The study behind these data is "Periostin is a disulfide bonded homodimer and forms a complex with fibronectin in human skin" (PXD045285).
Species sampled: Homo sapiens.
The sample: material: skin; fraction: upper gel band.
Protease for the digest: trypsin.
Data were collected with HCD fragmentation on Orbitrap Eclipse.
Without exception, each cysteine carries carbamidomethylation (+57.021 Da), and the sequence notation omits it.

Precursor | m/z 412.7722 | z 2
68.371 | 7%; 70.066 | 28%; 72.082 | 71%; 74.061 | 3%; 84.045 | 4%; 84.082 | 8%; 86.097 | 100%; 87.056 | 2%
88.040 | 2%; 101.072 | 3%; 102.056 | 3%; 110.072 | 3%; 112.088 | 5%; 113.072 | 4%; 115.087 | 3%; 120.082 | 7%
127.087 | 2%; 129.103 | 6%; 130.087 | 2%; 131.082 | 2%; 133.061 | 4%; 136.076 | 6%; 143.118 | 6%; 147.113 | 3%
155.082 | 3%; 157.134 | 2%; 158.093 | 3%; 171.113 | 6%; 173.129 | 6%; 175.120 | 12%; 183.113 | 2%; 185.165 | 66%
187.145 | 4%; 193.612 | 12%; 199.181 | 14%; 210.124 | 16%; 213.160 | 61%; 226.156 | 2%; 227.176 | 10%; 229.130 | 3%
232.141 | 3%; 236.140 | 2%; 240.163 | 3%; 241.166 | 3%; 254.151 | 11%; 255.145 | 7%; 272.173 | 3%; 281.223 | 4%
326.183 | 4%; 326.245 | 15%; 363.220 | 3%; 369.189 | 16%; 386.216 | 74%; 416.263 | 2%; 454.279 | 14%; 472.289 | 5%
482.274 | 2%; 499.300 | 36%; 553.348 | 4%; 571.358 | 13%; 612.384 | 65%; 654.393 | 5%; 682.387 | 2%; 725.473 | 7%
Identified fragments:
imm. L/I	86.097
y4	386.216
imm. V	72.082
a2	185.165
y6	612.384
b2	213.160
y5	499.300
imm. P	70.066
y4-NH3	369.189
b3	326.245
internal LI-CO	199.181
y4²⁺	193.612
y1	175.120
internal LI	227.176
y7	725.473
imm. R-NH3	112.088
y1-NH3	158.093
internal PG	155.082
y2	232.141
internal PG-CO	127.087
y5-NH3	482.274
Shortlist:
* VLILPGGR | 99%
Mods: none
Formula: C38H69N11O9
Monoisotopic mass: 823.5280 Da
Share of listed intensity explained: 75%
Backbone bonds with an ion: 6 of 7
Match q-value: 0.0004
Species: Homo sapiens
Observed mass: 823.530 Da
Stretches of unproven order: P5-G6